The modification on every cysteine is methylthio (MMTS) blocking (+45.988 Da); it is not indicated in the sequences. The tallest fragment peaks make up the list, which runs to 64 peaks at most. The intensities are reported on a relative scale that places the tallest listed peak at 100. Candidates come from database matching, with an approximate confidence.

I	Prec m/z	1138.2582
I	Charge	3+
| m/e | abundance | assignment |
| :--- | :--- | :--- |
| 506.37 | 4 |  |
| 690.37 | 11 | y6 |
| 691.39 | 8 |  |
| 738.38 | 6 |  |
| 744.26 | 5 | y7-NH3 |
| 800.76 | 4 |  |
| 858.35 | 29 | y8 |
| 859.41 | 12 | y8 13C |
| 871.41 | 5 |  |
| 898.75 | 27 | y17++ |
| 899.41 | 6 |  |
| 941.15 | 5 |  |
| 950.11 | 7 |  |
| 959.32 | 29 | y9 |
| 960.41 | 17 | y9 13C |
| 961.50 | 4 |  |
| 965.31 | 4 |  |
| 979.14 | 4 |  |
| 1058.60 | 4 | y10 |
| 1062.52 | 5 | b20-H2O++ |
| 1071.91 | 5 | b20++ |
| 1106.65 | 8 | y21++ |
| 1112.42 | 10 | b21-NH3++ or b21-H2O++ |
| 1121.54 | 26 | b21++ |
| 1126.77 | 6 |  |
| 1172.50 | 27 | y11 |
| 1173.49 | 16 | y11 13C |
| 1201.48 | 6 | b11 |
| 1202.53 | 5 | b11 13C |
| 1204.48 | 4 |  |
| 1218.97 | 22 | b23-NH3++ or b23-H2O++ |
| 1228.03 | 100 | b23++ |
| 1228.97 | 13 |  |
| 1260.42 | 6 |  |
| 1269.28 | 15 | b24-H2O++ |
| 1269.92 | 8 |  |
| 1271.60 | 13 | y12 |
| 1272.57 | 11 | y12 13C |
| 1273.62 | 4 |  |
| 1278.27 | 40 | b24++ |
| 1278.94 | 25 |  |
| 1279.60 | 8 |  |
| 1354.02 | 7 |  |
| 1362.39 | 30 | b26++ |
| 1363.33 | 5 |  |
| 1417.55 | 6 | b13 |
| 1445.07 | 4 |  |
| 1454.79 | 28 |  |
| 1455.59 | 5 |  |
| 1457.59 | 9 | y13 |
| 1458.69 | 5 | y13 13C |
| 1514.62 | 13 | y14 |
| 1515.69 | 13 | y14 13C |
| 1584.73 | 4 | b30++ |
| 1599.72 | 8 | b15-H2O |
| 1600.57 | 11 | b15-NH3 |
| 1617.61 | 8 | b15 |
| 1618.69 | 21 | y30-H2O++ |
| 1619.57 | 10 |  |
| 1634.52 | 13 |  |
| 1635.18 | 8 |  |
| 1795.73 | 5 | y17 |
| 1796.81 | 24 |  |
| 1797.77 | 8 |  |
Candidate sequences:
1) ASPYFNHLSAISESIPALGWVNVTPAPSPYVK, 90%
Calculated mass: 3411.7503 Da
Precursor error: +0.7 ppm
Share of listed intensity explained: 70%
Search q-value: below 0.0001
Source protein: Adenylyl cyclase-associated protein (BEMITA_LOCUS1796, A0A9P0A2S8)
Residues: 84-115
Species: Bemisia tabaci
Measured neutral mass: 3411.753 Da

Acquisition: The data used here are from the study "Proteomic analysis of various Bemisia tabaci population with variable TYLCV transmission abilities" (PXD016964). Sample source (organism): Bemisia tabaci. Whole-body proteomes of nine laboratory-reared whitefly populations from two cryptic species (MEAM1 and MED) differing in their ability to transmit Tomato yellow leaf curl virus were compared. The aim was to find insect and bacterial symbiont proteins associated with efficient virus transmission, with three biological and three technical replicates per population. Conditions of this sample: material: whole adult insects; medium: cotton seedlings. The protease used was trypsin. Source instrument: LTQ Orbitrap Velos. Fragment tolerance: 0.5 m/z.